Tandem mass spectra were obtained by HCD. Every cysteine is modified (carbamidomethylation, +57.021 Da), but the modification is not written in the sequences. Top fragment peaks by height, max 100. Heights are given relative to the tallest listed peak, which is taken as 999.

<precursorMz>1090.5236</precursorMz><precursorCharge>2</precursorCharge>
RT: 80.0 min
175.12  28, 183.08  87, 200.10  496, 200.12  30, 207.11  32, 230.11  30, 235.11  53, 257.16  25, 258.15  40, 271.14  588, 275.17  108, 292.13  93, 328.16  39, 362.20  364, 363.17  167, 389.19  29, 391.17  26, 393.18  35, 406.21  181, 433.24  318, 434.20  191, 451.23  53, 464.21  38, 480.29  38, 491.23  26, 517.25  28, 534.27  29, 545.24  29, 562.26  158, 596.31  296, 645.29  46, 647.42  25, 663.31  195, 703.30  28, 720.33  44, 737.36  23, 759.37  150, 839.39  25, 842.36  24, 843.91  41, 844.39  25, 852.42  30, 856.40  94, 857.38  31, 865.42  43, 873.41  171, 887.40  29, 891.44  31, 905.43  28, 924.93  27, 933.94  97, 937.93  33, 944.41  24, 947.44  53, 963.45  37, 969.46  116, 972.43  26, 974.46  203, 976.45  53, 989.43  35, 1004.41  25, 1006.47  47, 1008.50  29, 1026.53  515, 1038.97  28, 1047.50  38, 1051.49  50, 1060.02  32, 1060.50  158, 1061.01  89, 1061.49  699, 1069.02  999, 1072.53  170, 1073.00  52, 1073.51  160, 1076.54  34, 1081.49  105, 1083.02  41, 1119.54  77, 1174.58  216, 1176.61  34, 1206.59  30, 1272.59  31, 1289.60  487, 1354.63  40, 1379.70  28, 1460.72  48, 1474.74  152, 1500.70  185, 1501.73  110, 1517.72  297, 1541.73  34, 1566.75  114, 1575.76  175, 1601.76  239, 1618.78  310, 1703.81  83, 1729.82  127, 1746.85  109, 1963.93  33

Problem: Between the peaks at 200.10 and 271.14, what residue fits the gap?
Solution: The step is 71.04; alanine (A) has residue mass 71.04 and matches it.

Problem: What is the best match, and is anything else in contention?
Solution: AQAYQTGK(carb)DISTNYYASQK, 99%

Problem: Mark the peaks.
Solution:
275.17 → y2
362.20 → y3
433.24 → y4
596.31 → y5
759.37 → y6
873.41 → y7
974.46 → y8
1061.49 → y9
1174.58 → y10
1289.60 → y11
645.29 → y11++
1460.72 → y12
1517.72 → y13
1618.78 → y14
1746.85 → y15
200.10 → b2
271.14 → b3
434.20 → b4
562.26 → b5
663.31 → b6
720.33 → b7
891.44 → b8
1006.47 → b9
1119.54 → b10
1206.59 → b11
257.16 → y2-H2O
258.15 → y2-NH3
856.40 → y7-NH3
1272.59 → y11-NH3
1500.70 → y13-NH3
1601.76 → y14-NH3
865.42 → y15-NH3++
1963.93 → y17-NH3
183.08 → b2-NH3
545.24 → b5-NH3
703.30 → b7-NH3
989.43 → b9-NH3
1729.82 → b15-H2O
406.21 → a4
534.27 → a5
1081.49 → precursor-H2O++
207.11 → internal-AY-CO
230.11 → internal-QT
235.11 → internal-AY
292.13 → internal-YQ
363.17 → internal-QAY
393.18 → internal-YQT
464.21 → internal-AYQT
491.23 → internal-QAYQ

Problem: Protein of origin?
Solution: Endoplasmin (HSP90B1, P14625), residues 664 to 682.

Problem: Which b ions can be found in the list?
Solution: b2, b3, b4, b5, b6, b7, b8, b9, b10 and b11.